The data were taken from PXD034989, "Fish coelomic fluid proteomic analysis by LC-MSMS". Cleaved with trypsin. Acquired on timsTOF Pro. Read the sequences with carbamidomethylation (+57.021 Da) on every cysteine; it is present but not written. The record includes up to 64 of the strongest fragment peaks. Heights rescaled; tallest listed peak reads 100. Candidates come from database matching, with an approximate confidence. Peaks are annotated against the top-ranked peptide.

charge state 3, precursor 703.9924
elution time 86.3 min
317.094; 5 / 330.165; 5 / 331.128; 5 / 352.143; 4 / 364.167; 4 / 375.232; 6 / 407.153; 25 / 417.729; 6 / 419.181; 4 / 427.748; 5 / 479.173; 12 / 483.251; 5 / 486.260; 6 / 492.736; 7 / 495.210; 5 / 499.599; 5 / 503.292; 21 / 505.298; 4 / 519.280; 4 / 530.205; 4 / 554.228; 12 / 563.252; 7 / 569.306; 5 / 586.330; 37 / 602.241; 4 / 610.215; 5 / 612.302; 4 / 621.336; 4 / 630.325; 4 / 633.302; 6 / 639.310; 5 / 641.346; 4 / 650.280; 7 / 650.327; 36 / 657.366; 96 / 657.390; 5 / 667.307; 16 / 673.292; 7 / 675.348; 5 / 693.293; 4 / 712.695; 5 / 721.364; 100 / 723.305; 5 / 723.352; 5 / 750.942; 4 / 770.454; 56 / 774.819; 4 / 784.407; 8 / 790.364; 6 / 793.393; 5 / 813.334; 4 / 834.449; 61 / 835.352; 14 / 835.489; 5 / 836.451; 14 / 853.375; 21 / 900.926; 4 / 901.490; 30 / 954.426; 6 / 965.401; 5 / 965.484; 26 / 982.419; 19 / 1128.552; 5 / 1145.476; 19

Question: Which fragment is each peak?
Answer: 375.232 y3, 407.153 b3, 417.729 y7^2+, 479.173 int(GEEY), 483.251 y8^2+, 486.260 y4-NH3, 503.292 y4, 554.228 b4, 586.330 y5-CH4SO, 633.302 y5-NH3, 639.310 a5, 650.280 b5-NH3, 650.327 y5, 657.366 y6-CH4SO, 667.307 b5, 721.364 y6, 770.454 y7-CH4SO, 834.449 y7, 835.352 b7-H2O, 853.375 b7, 900.926 y15-H2O^2+, 901.490 y8-CH4SO, 965.401 b8-NH3, 965.484 y8, 982.419 b8, 1128.552 y9, 1145.476 b9

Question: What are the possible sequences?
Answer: YQDFLGEEYMIAM(+15.99)QSLR
Confidence: 99%

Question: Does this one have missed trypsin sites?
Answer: No missed sites.

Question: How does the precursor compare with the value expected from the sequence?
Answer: From the calculated m/z, 703.9922, an error of +0.3 ppm follows.

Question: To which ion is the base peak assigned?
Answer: Peak at m/z 721.364, assigned y6: the last 6 residues (AMQSLR), charge 1+.

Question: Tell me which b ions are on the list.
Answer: b3, b4, b5, b7, b8 and b9.